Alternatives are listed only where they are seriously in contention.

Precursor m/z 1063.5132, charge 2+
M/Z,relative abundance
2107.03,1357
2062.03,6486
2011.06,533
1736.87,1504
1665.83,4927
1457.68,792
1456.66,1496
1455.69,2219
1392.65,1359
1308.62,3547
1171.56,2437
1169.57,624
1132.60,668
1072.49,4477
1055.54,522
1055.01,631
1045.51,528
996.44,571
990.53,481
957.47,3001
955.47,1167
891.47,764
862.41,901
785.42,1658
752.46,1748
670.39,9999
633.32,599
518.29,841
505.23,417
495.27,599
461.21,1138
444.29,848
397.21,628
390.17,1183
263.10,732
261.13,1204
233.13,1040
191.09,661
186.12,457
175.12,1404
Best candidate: M[Oxidation]IEAPIFHVN[Deamidated]GDDPEAVVR
Conf.: firm, 99%
Formula: C93H144N24O31S
Monoisotopic mass: 2125.0150 Da
Precursor mass error: -1.5 ppm
Bond coverage: 12 of 18
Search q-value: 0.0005
Measured neutral mass: 2125.012 Da
Stretches of unproven order: M1-I2, P5-I6, G11-D12, P14-E15, A16-V18
Assigned peaks:
  175.12 y1
  233.13 a2
  261.13 b2
  390.17 b3
  397.21 b4-CH4SO
  444.29 y4
  461.21 b4
  495.27 int. PIFH
  670.39 y6
  785.42 y7
  891.47 b8-CH4SO
  955.47 b8
  957.47 y9
  1055.01 prec-NH3++
  1072.49 y10
  1169.57 b10
  1171.56 y11
  1308.62 y12
  1392.65 b13-CH4SO
  1455.69 y13
  1665.83 y15
  1736.87 y16

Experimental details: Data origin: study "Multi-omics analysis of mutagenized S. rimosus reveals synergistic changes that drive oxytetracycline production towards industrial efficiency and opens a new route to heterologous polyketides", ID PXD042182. The sample was obtained from Streptomyces rimosus subsp. rimosus. Sample details: material: cells. Proteins were digested with trypsin. MS instrument: Q Exactive HF. Charge deconvolution was applied to those fragments whose charge was readable.